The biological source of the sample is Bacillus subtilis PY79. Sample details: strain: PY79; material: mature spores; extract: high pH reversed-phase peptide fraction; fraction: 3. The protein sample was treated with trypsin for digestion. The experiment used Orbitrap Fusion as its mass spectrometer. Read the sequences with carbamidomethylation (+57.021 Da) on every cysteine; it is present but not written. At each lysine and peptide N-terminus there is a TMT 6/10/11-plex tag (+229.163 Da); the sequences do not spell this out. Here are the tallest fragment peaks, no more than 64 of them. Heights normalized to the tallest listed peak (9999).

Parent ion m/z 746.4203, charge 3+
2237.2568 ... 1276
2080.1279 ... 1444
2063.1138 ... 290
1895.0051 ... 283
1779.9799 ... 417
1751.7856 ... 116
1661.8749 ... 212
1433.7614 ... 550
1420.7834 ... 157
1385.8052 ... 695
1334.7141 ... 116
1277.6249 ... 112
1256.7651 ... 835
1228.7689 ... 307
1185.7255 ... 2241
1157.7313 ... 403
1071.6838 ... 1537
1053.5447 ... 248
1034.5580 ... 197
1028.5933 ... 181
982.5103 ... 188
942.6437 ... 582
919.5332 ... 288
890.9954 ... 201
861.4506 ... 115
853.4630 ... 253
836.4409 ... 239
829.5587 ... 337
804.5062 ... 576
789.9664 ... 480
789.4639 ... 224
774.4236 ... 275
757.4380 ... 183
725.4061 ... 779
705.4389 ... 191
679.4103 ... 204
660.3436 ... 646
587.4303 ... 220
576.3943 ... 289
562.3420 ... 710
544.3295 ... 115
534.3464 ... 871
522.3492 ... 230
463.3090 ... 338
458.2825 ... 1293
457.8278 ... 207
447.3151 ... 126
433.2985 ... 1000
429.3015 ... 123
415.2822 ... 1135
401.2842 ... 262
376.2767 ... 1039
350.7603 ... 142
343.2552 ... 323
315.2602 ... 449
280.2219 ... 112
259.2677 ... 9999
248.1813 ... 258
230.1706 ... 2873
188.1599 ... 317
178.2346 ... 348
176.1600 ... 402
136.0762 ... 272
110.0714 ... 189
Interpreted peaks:
mz,ion
230.1706,cleaved tag
458.2825,b2
2237.2568,p
376.2767,y1
660.3436,b4
804.5062,y5
1433.7614,b9
315.2602,a1
1779.9799,y12
463.3090,y2
343.2552,b1
576.3943,y3
919.5332,y6
1895.0051,y13
789.4639,y10(2+)
1661.8749,b11
1034.5580,y7
705.4389,y4
Candidates:
#1 IN[Deamidated]SN[Deamidated]SKVDDVELSK	99%
Molecular formula: C88[13C]12H168N19[15N]3O34
Calculated monoisotopic mass: 2236.2407 Da
Precursor error: -0.7 ppm
Bond coverage: 10 of 13
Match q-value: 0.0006
Protein: ATP-dependent Clp protease ATP-binding subunit ClpX (clpX, P50866)
Measured neutral mass: 2236.239 Da